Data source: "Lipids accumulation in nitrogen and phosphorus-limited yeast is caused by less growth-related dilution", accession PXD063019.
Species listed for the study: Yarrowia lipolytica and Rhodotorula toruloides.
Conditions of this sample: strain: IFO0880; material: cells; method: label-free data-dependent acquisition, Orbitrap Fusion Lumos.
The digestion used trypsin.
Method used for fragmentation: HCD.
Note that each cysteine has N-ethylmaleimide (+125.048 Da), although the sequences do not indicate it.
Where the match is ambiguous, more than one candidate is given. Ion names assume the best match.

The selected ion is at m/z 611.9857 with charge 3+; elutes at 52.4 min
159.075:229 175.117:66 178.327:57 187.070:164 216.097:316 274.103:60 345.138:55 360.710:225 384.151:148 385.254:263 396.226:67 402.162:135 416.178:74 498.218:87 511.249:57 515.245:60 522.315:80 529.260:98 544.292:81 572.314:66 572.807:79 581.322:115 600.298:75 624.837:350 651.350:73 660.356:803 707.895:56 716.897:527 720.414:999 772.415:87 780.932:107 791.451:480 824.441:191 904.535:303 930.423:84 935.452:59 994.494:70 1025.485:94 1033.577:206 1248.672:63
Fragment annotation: y6 720.414, y12 2+ 660.356, y13 2+ 716.897, y7 791.451, y11 2+ 624.837, internal SQ 216.097, y8 904.535, y3 385.254, a2 159.075, y6 2+ 360.710, y9 1033.577, y15 2+ 824.441, b2 187.070, b4-H2O 384.151, b4 402.162, y10 2+ 581.322, y14 2+ 780.932, b10-H2O 1025.485, y14-NH3 2+ 772.415, b5-NH3 498.218, b9 930.423, y4 522.315, y10-NH3 2+ 572.807, internal ASQE 416.178, y12-H2O 2+ 651.350, y7 2+ 396.226, y10-H2O 2+ 572.314, y1 175.117, y11 1248.672, b3 274.103, b5 515.245, y13-H2O 2+ 707.895, internal SQE 345.138
Top candidate: N[Deamidated]ASQIASQELAPTHPIR 98%
Modifications: deamidation on N1 | Molecular formula: C78H128N24O27 | Mass error: -1.5 ppm | Backbone bonds with an ion: 13 of 16 | Observed mass: 1832.935 Da | Order taken from the database: N1-A2, P12-T13, P15-I16